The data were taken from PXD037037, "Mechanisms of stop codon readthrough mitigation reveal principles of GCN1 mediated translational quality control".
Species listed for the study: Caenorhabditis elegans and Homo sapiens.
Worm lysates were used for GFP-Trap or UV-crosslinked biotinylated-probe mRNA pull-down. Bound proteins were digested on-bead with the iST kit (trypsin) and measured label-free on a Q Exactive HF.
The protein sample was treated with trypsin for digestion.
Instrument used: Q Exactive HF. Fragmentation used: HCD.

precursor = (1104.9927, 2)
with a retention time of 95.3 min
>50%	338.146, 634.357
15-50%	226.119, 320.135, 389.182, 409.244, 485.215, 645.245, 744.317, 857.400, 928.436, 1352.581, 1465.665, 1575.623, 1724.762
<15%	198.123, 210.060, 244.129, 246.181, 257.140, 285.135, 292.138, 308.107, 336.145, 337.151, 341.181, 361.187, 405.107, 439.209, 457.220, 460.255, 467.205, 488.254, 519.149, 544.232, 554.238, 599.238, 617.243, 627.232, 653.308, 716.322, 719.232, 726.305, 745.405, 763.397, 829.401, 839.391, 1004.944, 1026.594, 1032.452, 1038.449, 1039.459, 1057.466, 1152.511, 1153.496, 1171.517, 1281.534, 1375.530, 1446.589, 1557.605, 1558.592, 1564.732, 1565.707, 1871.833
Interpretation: EAHFC(+57.02)VLAENC(+57.02)DEPQYVK
Confidence: almost certain, 99%
Elemental formula: C95H141N25O32S2; Theoretical neutral mass: 2207.9616 Da; Error: +4.2 ppm; Matched intensity: 83%; Bond coverage: 13 of 17; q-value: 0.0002; Residues whose order the peaks leave open: E1-A2, C11-D12, P14-Q15, V17-K18
Peak assignments:
y2 +VK 246.181
y3 +Y 409.244
y5 +PQ 634.357
y6 +E 763.397
y8 +C(+57.02)D 1038.449
y9 +N 1152.511
y10 +E 1281.534
y11 +A 1352.581
y12 +L 1465.665
y13 +V 1564.732
y14 +C(+57.02) 1724.762
y15 +F 1871.833
y16++ +H 1004.944
b3 +EAH 338.146
b4 +F 485.215
b5 +C(+57.02) 645.245
b6 +V 744.317
b7 +L 857.400
b8 +A 928.436
b10 +EN 1171.517
b12 +C(+57.02)D 1446.589
b13 +E 1575.623
b3-H2O 320.135
b4-H2O 467.205
b5-H2O 627.232
b6-H2O 726.305
b7-H2O 839.391
b9-H2O 1039.459
b13-H2O 1557.605
b13-NH3 1558.592
a4 457.220
a6 716.322
a7 829.401
internal-PQ-CO 198.123
internal-PQ 226.119
internal-HF-CO 257.140
internal-HF 285.135
internal-FC(+57.02) 308.107
internal-PQY 389.182
internal-C(+57.02)DE 405.107
internal-PQYV 488.254
internal-ENC(+57.02)D 519.149
internal-HFC(+57.02)V 544.232